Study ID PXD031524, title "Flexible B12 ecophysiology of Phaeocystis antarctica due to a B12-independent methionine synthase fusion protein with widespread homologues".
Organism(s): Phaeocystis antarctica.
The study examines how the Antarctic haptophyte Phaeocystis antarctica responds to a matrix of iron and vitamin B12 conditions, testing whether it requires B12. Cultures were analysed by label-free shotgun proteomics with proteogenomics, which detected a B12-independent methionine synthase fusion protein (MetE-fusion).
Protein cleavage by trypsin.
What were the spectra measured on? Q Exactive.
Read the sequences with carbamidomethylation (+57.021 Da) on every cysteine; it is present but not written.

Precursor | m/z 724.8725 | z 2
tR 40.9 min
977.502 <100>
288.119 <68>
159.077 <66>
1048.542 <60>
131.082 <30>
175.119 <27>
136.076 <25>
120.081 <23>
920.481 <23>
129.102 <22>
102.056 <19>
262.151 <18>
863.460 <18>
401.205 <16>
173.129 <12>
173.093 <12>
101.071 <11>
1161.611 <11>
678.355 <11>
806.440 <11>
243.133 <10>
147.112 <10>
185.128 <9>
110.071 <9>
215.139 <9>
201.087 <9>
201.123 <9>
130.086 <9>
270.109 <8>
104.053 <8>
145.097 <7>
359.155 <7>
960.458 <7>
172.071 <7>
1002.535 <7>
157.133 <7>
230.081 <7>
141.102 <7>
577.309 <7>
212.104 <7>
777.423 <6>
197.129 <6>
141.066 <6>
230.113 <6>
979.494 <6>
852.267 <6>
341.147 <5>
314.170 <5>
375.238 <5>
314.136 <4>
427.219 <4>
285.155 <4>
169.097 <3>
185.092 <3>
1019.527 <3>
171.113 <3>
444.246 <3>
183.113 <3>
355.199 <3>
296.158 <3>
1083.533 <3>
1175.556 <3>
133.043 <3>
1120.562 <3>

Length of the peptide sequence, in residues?
Residue count: 16.

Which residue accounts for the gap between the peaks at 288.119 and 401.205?
The residue mass of leucine or isoleucine (L/I) is 113.084, which matches the gap of 113.086.

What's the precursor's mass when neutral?
1447.730 Da, calculated as (m/z − 1.00728) × 2.

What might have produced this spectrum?
- SAELAGGGGSSSLLSR	99%

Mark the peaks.
175.119 (y1+), 262.151 (y2+), 375.238 (y3+), 806.440 (y8+), 863.460 (y9+), 920.481 (y10+), 977.502 (y11+), 1048.542 (y12+), 1161.611 (y13+), 159.077 (b2+), 288.119 (b3+), 401.205 (b4+), 141.066 (b2-H2O+), 270.109 (b3-H2O+), 131.082 (a2+), 157.133 (internal-LA-CO), 172.071 (internal-GGG), 173.093 (internal-AE-CO), 173.129 (internal-SL-CO), 183.113 (internal-SL-H2O), 185.128 (internal-LA), 201.087 (internal-AE), 201.123 (internal-SL), 215.139 (internal-EL-CO), 243.133 (internal-EL), 296.158 (internal-AEL-H2O), 314.170 (internal-AEL), 102.056 (immonium E)